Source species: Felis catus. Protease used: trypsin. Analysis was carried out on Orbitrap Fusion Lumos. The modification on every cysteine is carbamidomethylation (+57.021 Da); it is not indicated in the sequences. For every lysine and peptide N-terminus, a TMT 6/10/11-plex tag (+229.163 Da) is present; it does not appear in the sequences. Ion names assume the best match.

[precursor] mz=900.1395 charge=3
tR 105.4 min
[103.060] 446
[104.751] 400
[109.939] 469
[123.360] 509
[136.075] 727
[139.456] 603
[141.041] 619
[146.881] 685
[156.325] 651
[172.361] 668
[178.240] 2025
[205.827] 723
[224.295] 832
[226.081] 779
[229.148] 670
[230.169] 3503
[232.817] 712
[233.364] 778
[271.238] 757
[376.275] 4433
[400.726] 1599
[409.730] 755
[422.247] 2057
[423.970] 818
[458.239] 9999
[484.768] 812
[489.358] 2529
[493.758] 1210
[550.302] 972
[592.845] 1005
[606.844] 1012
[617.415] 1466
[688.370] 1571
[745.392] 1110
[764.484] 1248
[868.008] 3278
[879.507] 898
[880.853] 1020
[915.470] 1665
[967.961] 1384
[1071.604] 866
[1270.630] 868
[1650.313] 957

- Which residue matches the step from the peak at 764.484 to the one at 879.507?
  The spacing of 115.023 matches aspartate (D), whose residue mass is 115.027.

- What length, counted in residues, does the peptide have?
  19 amino acid residues.

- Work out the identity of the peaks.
  376.275,y1 +K
489.358,y2 +I
617.415,y3 +Q
764.484,y4 +F
879.507,y5 +D
400.726,b5(2+)
915.470,b6 +N[+0.9840]
458.239,b6(2+)
493.758,b7(2+) +A
550.302,b8(2+) +I
606.844,b9(2+) +I
688.370,b10(2+) +Y
745.392,b11(2+) +N
967.961,b15(2+)
136.075,Imm-Y
230.169,cleaved tag

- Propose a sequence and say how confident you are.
  1) TSRPEN[+0.9840]AIIYNSNEDFQIK [very high, 99%]

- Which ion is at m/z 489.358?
  The m/z 489.358 peak is y2, meaning the last 2 residues (IK), charge 1+.

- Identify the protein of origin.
  Transketolase (TKT, A0ABI7YVR3), residues 535 to 553.

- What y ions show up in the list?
  y1, y2, y3, y4 and y5.

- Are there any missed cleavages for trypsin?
  The peptide contains none.